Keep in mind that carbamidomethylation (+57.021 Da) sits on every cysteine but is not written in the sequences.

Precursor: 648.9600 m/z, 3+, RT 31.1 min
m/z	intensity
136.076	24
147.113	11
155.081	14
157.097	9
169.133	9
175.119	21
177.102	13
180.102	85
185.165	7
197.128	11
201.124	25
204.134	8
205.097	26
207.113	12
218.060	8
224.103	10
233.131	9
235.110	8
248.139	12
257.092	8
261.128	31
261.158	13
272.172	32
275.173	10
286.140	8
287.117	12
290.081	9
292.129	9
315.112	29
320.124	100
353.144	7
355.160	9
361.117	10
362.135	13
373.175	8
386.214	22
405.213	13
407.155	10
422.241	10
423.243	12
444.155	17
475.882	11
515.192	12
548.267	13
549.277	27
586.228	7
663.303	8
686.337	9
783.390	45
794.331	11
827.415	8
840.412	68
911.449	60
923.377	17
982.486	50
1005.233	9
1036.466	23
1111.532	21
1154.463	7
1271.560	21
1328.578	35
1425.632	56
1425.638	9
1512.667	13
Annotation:
y1 +R 175.119
y2 +P 272.172
y3 +N 386.214
y4 +Y 549.277
y5 +H 686.337
y6 +P 783.390
y7 +G 840.412
y8 +A 911.449
y9 +A 982.486
y10 +E 1111.532
y11 +C 1271.560
y12 +G 1328.578
y13 +P 1425.632
y14 +S 1512.667
b2 +FG 205.097
b3 +D 320.124
a2 177.102
a3 292.129
PG internal 155.081
LS internal 201.124
GC internal 218.060
GDL internal 286.140
CE internal 290.081
PGC internal 315.112
CEA internal 361.117
GDLS internal 373.175
PGCE internal 444.155
PGCEA internal 515.192
PGCEAA internal 586.228
imm Y 136.076
Shortlist:
* FGDLSPGCEAAGPHYNPR (99%)
Modifications: only the fixed ones; Formula: C84H121N25O27S; Calculated mass: 1943.8584 Da; Precursor error: -0.1 ppm; Organism: Canis lupus; Order not fixed by the main ion series: F1-G2

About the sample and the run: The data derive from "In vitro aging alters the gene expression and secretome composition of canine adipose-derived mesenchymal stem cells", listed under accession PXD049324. The material is from Canis lupus familiaris. The sample: strain: adipose-derived mesenchymal stem cells; material: secretome (conditioned culture medium); health: healthy donor; medium: serum-free DMEM low glucose, 48 h; extract: TCA/deoxycholate protein precipitation, trypsin digest. The proteins were cleaved with trypsin. The instrument was Q Exactive Plus.